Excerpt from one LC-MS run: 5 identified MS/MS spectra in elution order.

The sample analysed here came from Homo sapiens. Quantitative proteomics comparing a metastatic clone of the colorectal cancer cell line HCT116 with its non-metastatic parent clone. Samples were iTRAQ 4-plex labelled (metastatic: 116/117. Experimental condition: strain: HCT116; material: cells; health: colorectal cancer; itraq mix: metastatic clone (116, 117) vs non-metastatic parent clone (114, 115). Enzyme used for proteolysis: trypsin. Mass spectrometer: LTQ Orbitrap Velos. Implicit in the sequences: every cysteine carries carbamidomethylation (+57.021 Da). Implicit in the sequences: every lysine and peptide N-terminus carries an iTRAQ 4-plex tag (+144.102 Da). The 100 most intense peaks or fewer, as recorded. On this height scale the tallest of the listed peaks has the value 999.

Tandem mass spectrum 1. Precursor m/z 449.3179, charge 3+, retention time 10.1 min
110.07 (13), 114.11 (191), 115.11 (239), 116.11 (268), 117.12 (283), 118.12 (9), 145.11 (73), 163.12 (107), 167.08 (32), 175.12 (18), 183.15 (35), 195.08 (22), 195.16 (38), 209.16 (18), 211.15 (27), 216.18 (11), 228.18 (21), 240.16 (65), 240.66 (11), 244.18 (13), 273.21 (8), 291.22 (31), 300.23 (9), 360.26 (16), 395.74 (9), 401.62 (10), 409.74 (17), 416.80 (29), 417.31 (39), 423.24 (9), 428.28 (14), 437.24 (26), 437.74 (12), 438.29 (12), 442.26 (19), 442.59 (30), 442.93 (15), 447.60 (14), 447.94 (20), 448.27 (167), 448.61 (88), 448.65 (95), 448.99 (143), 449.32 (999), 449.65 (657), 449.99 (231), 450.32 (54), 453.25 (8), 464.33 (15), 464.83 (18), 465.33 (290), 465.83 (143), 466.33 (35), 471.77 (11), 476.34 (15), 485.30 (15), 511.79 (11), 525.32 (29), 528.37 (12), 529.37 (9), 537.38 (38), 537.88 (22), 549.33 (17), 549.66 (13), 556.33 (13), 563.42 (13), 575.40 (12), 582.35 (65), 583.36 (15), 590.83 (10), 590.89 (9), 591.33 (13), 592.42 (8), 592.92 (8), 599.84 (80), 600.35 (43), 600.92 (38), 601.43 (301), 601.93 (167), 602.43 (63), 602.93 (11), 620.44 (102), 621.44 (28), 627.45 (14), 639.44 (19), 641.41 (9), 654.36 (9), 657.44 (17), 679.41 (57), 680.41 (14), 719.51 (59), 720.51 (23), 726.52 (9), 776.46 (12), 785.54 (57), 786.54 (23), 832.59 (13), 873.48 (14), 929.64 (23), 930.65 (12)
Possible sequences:
* KPLVGKK	99%
Mass error: +1.1 ppm | Intensity explained: 63% | Cleavages seen: 6 of 6 | Protein's organism: Homo sapiens
Fragment assignments: 291.22 y1; 563.42 y2; 620.44 y3; 719.51 y4; 360.26 y4++; 832.59 y5; 416.80 y5++; 929.64 y6; 465.33 y6++; 417.31 b1; 209.16 b1++; 627.45 b3; 726.52 b4; 528.37 b6++; 273.21 y1-H2O; 602.43 y3-H2O; 449.32 p+++; 639.44 internal PLVGK; 145.11 cleaved tag; 114.11 reporter ion; 115.11 reporter ion; 116.11 reporter ion; 117.12 reporter ion; 118.12 reporter ion 13C; 449.65 p+++ 13C; 449.99 p+++ 13C2; 450.32 p+++ 13C3; 465.83 y6++ 13C; 466.33 y6++ 13C2; 621.44 y3 13C; 720.51 y4 13C; 930.65 y6 13C

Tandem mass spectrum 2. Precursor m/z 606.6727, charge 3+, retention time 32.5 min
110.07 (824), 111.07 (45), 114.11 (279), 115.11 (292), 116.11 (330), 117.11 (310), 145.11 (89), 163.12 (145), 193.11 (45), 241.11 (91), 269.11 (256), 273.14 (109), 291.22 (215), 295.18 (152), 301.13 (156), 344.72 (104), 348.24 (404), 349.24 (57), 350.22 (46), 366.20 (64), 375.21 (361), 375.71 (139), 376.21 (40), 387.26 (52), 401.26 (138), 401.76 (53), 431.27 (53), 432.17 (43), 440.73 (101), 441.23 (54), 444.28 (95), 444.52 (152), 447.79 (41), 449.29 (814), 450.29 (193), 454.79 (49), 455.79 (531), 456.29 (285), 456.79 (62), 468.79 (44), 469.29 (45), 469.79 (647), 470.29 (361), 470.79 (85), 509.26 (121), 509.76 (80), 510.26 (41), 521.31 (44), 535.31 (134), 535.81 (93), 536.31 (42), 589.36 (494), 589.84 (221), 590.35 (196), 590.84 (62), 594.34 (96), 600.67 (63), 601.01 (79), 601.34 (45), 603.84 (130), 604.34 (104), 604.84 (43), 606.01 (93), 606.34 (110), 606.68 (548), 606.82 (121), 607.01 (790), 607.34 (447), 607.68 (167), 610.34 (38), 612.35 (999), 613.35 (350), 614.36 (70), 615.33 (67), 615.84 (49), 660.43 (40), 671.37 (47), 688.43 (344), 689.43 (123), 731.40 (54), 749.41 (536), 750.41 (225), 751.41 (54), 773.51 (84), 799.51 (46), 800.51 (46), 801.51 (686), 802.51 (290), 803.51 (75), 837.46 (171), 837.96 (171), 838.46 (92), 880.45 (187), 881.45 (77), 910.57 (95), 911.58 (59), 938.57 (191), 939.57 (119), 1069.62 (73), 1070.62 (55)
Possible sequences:
* KGDVLHMHYTGK	99%
Mass error: -1.1 ppm | Intensity explained: 83% | Cleavages seen: 9 of 11 | Protein's organism: Homo sapiens
Fragment assignments: 291.22 y1; 348.24 y2; 449.29 y3; 612.35 y4; 749.41 y5; 375.21 y5++; 880.45 y6; 440.73 y6++; 509.26 y7++; 615.33 y9++; 589.36 b3; 295.18 b3++; 688.43 b4; 344.72 b4++; 801.51 b5; 401.26 b5++; 938.57 b6; 469.79 b6++; 1069.62 b7; 535.31 b7++; 603.84 b8++; 431.27 y3-H2O; 594.34 y4-H2O; 731.40 y5-H2O; 366.20 y5-H2O++; 660.43 a4; 773.51 a5; 910.57 a6; 600.67 p-H2O+++; 606.68 p+++; 241.11 internal HM-CO; 269.11 internal HM; 273.14 internal HY-CO; 301.13 internal HY; 350.22 internal VLH; 432.17 internal MHY; 110.07 imm. H; 114.11 reporter ion; 115.11 reporter ion; 116.11 reporter ion; 117.11 reporter ion; 111.07 imm. H 13C; 349.24 y2 13C; 375.71 y5++ 13C; 376.21 y5++ 13C2; 401.76 b5++ 13C; 441.23 y6++ 13C; 450.29 y3 13C; 470.29 b6++ 13C; 470.79 b6++ 13C2; 509.76 y7++ 13C; 510.26 y7++ 13C2; 535.81 b7++ 13C; 536.31 b7++ 13C2; 601.01 p-H2O+++ 13C; 601.34 p-H2O+++ 13C2; 604.34 b8++ 13C; 604.84 b8++ 13C2; 607.01 p+++ 13C; 607.34 p+++ 13C2; 607.68 p+++ 13C3; 613.35 y4 13C; 614.36 y4 13C2; 615.84 y9++ 13C; 689.43 b4 13C; 750.41 y5 13C; 751.41 y5 13C2; 802.51 b5 13C; 803.51 b5 13C2; 881.45 y6 13C; 911.58 a6 13C; 939.57 b6 13C; 1070.62 b7 13C

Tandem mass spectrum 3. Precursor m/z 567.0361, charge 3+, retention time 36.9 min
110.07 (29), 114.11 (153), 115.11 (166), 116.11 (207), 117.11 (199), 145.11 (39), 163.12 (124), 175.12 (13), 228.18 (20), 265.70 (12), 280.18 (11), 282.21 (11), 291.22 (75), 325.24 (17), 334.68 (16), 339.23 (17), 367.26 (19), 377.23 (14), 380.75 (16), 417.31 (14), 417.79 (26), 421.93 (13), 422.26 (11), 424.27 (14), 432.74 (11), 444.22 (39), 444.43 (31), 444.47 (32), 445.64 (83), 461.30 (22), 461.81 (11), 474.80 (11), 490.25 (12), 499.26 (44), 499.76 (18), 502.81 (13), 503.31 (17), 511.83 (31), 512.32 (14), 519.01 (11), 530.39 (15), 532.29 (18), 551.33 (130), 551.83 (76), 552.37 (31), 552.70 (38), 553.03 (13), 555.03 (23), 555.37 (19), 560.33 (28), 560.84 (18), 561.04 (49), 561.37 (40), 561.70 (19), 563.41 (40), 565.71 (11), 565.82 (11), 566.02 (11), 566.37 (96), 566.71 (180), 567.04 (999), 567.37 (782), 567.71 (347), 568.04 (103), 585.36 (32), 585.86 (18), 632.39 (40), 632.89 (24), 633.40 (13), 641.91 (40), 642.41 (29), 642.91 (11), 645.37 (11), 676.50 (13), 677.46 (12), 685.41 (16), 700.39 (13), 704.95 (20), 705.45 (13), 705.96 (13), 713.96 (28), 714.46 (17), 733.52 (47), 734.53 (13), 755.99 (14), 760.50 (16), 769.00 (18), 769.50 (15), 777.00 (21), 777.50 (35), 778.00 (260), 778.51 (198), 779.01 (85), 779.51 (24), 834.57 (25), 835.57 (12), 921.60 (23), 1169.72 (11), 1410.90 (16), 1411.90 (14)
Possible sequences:
* KLFTSTGLKK	99%
Mass error: -1.5 ppm | Intensity explained: 65% | Cleavages seen: 9 of 9 | Protein's organism: Homo sapiens
Fragment assignments: 291.22 y1; 563.41 y2; 282.21 y2++; 676.50 y3; 733.52 y4; 367.26 y4++; 834.57 y5; 417.79 y5++; 921.60 y6; 461.30 y6++; 511.83 y7++; 1169.72 y8; 585.36 y8++; 641.91 y9++; 417.31 b1; 530.39 b2; 265.70 b2++; 677.46 b3; 339.23 b3++; 704.95 b9++; 760.50 b4-H2O; 380.75 b4-H2O++; 424.27 b5-H2O++; 474.80 b6-H2O++; 503.31 b7-H2O++; 560.33 b8-NH3++; 561.04 p-H2O+++; 567.04 p+++; 145.11 cleaved tag; 114.11 reporter ion; 115.11 reporter ion; 116.11 reporter ion; 117.11 reporter ion; 461.81 y6++ 13C; 560.84 b8-NH3++ 13C; 561.37 p-H2O+++ 13C; 561.70 p-H2O+++ 13C2; 567.37 p+++ 13C; 567.71 p+++ 13C2; 568.04 p+++ 13C3; 585.86 y8++ 13C; 642.41 y9++ 13C; 642.91 y9++ 13C2; 705.45 b9++ 13C; 705.96 b9++ 13C2; 734.53 y4 13C; 835.57 y5 13C

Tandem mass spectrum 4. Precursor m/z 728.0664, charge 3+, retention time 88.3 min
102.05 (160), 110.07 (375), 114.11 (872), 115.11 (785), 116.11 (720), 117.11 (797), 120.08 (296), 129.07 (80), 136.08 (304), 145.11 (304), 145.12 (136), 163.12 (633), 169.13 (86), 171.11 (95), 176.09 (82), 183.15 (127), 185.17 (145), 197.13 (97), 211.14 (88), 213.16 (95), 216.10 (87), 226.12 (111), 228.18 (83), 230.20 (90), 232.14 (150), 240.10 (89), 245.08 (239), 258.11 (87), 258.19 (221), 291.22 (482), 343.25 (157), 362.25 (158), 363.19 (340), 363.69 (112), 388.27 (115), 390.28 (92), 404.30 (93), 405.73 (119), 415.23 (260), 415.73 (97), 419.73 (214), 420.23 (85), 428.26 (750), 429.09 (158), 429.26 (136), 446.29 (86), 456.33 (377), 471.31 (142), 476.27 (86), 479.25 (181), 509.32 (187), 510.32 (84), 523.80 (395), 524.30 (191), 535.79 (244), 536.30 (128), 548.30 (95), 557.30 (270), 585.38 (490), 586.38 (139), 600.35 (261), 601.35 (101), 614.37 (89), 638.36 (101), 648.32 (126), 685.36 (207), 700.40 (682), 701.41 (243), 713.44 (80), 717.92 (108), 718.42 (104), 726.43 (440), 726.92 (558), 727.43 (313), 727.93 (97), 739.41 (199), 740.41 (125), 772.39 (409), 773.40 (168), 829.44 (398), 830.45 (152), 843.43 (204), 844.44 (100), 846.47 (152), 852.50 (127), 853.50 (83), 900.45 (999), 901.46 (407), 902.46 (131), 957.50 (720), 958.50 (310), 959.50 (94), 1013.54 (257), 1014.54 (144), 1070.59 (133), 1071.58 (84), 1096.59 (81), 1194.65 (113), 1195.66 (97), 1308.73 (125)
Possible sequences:
* VVIEDEQLVLGASQEPVGR	99%
Mass error: +0.5 ppm | Intensity explained: 51% | Cleavages seen: 15 of 18 | Protein's organism: Homo sapiens
Fragment assignments: 232.14 y2; 428.26 y4; 557.30 y5; 685.36 y6; 772.39 y7; 843.43 y8; 900.45 y9; 1013.54 y10; 343.25 b2; 456.33 b3; 585.38 b4; 700.40 b5; 829.44 b6; 957.50 b7; 1070.59 b8; 548.30 y11-NH3++; 216.10 internal GAS; 102.05 imm. E; 114.11 reporter ion; 115.11 reporter ion; 116.11 reporter ion; 117.11 reporter ion; 429.26 y4 13C; 586.38 b4 13C; 701.41 b5 13C; 773.40 y7 13C; 830.45 b6 13C; 844.44 y8 13C; 901.46 y9 13C; 902.46 y9 13C2; 958.50 b7 13C; 959.50 b7 13C2; 1014.54 y10 13C; 1071.58 b8 13C

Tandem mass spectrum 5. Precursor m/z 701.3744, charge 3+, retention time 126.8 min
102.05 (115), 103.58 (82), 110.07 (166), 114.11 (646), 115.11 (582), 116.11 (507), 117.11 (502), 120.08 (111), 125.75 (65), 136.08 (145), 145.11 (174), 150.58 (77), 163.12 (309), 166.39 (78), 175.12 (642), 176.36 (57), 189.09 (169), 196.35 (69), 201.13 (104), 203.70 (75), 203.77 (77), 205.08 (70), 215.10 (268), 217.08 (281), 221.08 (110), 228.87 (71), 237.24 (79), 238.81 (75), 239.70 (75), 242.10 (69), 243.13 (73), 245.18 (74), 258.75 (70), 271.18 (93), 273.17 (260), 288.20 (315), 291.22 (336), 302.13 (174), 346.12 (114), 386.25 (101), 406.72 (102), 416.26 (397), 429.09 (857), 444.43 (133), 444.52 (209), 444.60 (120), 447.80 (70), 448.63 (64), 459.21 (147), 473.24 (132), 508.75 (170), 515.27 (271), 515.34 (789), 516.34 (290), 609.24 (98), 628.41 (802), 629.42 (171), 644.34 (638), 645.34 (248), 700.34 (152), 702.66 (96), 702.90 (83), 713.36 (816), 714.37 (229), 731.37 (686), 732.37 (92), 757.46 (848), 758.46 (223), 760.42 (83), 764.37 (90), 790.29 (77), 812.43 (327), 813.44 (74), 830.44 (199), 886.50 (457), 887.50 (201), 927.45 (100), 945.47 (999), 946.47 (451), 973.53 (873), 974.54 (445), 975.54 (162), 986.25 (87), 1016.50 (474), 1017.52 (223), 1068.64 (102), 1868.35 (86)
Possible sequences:
* QLEESVDALSEELVQLR	99%
Mass error: -0.5 ppm | Intensity explained: 68% | Cleavages seen: 14 of 16 | Protein's organism: Homo sapiens
Fragment assignments: 175.12 y1; 288.20 y2; 416.26 y3; 628.41 y5; 757.46 y6; 886.50 y7; 973.53 y8; 273.17 b1; 386.25 b2; 644.34 b4; 731.37 b5; 830.44 b6; 945.47 b7; 1016.50 b8; 271.18 y2-NH3; 713.36 b5-H2O; 812.43 b6-H2O; 927.45 b7-H2O; 189.09 internal ES-CO; 201.13 internal LS; 215.10 internal VD; 217.08 internal ES; 243.13 internal LE; 302.13 internal SVD; 346.12 internal EES; 459.21 internal LEES; 102.05 imm. E; 145.11 cleaved tag; 114.11 reporter ion; 115.11 reporter ion; 116.11 reporter ion; 117.11 reporter ion; 629.42 y5 13C; 645.34 b4 13C; 714.37 b5-H2O 13C; 732.37 b5 13C; 887.50 y7 13C; 946.47 b7 13C; 974.54 y8 13C; 975.54 y8 13C2